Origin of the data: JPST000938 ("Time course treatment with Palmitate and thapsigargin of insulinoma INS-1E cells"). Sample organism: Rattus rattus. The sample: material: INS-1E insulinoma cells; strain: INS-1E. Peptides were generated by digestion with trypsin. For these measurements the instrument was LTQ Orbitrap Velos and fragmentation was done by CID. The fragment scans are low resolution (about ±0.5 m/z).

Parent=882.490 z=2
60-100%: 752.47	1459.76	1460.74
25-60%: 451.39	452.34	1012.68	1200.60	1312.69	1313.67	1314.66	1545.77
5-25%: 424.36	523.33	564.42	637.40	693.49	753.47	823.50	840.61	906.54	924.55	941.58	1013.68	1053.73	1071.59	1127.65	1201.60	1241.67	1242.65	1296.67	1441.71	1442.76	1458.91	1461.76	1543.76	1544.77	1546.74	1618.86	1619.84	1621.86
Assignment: (+304.21)-FANDATFEIK(+304.21)
Estimated confidence: 0.99
Mods: an iTRAQ 8-plex tag on the N-terminus and an iTRAQ 8-plex tag on K10; Calculated mass: 1762.9715 Da; Share of listed intensity explained: 64%; Bond coverage: 9 of 9; Neutral mass: 1762.965 Da; Termini: one end was not made by the enzyme; Order not shown by the fragments: none
Annotated peaks:
| m/z | ion |
|---|---|
| 424.36 | a1 |
| 451.39 | y1 |
| 523.33 | b2 |
| 564.42 | y2 |
| 637.40 | b3 |
| 693.49 | y3 |
| 752.47 | b4 |
| 753.47 | b4 isotope |
| 823.50 | b5 |
| 840.61 | y4 |
| 906.54 | b6-H2O |
| 924.55 | b6 |
| 941.58 | y5 |
| 1012.68 | y6 |
| 1013.68 | y6 isotope |
| 1071.59 | b7 |
| 1127.65 | y7 |
| 1200.60 | b8 |
| 1201.60 | b8 isotope |
| 1241.67 | y8 |
| 1242.65 | y8 isotope |
| 1296.67 | b9-NH3 |
| 1312.69 | y9 |
| 1313.67 | b9 |
| 1314.66 | b9 isotope |